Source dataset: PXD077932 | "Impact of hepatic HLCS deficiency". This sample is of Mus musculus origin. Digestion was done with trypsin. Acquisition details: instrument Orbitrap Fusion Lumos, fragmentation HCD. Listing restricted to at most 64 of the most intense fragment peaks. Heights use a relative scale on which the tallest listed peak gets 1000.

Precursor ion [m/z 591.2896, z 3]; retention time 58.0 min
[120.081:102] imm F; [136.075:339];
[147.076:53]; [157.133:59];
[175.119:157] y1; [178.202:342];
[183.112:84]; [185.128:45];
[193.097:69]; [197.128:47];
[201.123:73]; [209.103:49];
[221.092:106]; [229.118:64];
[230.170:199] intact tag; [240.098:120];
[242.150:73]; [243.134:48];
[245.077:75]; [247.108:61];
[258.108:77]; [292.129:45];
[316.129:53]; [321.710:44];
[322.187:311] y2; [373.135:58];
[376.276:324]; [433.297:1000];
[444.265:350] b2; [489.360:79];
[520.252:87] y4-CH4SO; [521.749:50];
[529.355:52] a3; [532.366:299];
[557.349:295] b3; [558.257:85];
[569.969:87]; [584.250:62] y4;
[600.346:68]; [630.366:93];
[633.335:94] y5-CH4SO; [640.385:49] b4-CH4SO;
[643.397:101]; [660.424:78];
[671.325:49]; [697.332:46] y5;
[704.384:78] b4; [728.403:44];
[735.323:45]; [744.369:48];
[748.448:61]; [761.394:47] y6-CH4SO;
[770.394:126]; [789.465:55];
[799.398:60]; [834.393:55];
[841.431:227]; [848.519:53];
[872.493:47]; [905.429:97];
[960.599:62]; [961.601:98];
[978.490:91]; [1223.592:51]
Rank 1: (+229.16)-VDIM(+15.99)ENQIM(+15.99)DFR
Confidence: 0.99
Modifications: a TMT 6/10/11-plex tag on the N-terminus, oxidation on M4 and oxidation on M9
Molecular formula: C72[13C]4H123N18[15N]O25S2
Theoretical neutral mass: 1770.8483 Da
Matched intensity: 26%
Cleavages seen: 7 of 11
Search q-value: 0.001
Species: Mus musculus